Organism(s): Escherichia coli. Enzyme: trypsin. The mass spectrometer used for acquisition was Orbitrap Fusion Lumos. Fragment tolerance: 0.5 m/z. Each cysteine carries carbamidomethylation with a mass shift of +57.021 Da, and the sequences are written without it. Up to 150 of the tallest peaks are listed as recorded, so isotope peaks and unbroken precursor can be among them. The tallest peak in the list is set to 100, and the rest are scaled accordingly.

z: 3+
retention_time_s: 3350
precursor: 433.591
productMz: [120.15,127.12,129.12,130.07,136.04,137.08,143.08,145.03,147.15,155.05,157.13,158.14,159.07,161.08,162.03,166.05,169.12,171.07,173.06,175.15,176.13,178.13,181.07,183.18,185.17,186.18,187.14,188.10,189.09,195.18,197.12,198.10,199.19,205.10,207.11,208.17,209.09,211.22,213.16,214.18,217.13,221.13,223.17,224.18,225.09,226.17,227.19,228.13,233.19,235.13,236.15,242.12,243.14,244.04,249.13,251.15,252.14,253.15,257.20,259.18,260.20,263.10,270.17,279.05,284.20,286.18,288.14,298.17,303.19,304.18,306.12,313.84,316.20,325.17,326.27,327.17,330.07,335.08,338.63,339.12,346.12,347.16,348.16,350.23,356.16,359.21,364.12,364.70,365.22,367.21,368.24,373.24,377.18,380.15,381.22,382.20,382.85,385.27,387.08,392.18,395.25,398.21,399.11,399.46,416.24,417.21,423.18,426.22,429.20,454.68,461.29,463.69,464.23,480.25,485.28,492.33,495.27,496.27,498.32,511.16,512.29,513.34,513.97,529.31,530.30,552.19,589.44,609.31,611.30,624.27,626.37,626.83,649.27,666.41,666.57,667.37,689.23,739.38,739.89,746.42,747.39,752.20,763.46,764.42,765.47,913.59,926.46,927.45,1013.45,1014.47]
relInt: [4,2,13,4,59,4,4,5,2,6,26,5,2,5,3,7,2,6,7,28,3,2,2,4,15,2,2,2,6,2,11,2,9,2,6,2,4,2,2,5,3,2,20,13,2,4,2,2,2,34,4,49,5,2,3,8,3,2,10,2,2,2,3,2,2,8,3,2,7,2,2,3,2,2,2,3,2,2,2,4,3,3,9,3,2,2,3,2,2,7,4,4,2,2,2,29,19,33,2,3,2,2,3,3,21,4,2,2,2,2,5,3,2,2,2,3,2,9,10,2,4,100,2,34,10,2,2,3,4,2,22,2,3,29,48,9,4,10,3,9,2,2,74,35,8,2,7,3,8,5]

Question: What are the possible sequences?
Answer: IATSYPHLLKR, probability 99%

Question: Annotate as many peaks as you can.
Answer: y1+ (175.15), y2+ (303.19), y3+ (416.24), y4+ (529.31), y5+ (666.57), y5+++ (223.17), y6+ (763.46), y6++ (382.20), y7+ (926.46), y8+ (1013.45), b2+ (185.17), y6-NH3+ (746.42), y8-H2O++ (498.32), a2+ or y1-H2O+ (157.13), immonium Y (136.04), y3+ M+1 (417.21), y4+ M+1 (530.30), y5+ M+1 (667.37), y6-NH3+ M+1 (747.39), y6+ M+1 (764.42), y7+ M+1 (927.45), y8+ M+1 (1014.47)

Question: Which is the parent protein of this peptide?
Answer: ATP phosphoribosyltransferase (hisG, Q8X8T4), residues 127 to 137.